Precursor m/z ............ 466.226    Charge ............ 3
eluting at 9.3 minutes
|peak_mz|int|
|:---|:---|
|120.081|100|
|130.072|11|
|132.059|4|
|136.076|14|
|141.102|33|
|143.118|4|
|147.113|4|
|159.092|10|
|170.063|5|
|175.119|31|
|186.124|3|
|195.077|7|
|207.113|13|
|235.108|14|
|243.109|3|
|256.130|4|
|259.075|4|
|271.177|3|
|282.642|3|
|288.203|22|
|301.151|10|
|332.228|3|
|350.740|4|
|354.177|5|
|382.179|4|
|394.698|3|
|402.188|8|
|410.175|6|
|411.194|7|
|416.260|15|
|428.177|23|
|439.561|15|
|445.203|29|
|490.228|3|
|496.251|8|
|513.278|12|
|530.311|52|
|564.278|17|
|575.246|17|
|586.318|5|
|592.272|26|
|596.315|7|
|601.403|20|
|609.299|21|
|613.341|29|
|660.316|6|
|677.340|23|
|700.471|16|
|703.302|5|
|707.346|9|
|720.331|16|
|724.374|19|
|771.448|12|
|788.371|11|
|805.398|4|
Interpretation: (cam)-KDSGFQM(ox)NQLR - 0.75; else K(cam)DSGFQM(ox)NQLR - 0.10
The doubt is over which residue is modified.
Protein: Serotransferrin (TF, P02787) | Protein positions: 122-132
Fragment matches (top candidate): 120.081 -> imm. F; 175.119 -> y1; 186.124 -> b1; 243.109 -> internal-NQ; 271.177 -> y2-NH3; 288.203 -> y2; 301.151 -> b2; 416.260 -> y3; 428.177 -> b4-NH3; 445.203 -> b4; 513.278 -> y4-NH3; 564.278 -> a5; 575.246 -> b5-NH3; 592.272 -> b5; 613.341 -> y5-CH4SO; 660.316 -> y5-NH3; 677.340 -> y5; 703.302 -> b6-NH3; 720.331 -> b6; 788.371 -> y6-NH3; 805.398 -> y6

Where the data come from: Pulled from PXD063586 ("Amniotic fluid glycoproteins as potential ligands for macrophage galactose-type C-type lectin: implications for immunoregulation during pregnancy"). Sample species: Homo sapiens. The proteins were cleaved with trypsin. Spectrometer: Orbitrap Exploris 480.